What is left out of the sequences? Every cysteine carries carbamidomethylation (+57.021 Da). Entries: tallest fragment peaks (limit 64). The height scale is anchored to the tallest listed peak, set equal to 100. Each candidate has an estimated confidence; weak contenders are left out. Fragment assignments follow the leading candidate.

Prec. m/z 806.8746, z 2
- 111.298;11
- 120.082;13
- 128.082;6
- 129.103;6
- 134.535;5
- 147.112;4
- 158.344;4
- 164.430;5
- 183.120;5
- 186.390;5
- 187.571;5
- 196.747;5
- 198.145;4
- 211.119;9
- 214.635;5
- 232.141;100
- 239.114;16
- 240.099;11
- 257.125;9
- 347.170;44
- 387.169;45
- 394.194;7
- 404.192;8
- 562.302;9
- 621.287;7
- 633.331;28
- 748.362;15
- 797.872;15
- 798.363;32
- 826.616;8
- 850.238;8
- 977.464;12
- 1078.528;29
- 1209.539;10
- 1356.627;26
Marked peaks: 232.141: y2 +GR | 347.170: y3 +D | 562.302: y5 +SK | 633.331: y6 +A | 748.362: y7 +D | 977.464: y9 +TQ | 1078.528: y10 +T | 1209.539: y11 +M | 1356.627: y12 +F | 257.125: b2 +QQ | 404.192: b3 +F | 239.114: b2-H2O | 240.099: b2-NH3 | 387.169: b3-NH3 | 797.872: parent-H2O²⁺ | 798.363: parent-NH3²⁺ | 120.082: immonium F
Likeliest peptide: QQFMTTQDASKDGR
Match confidence: 99%
Mods: none | Formula: C65H105N21O25S | Calculated mass: 1611.7311 Da | Taxon: Homo sapiens | Measured neutral mass: 1611.735 Da | Order taken from the database: T6-Q7, S10-K11, G13-R14

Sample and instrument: The sample derives from Homo sapiens. The enzyme used for digestion was trypsin. Fragmented using HCD.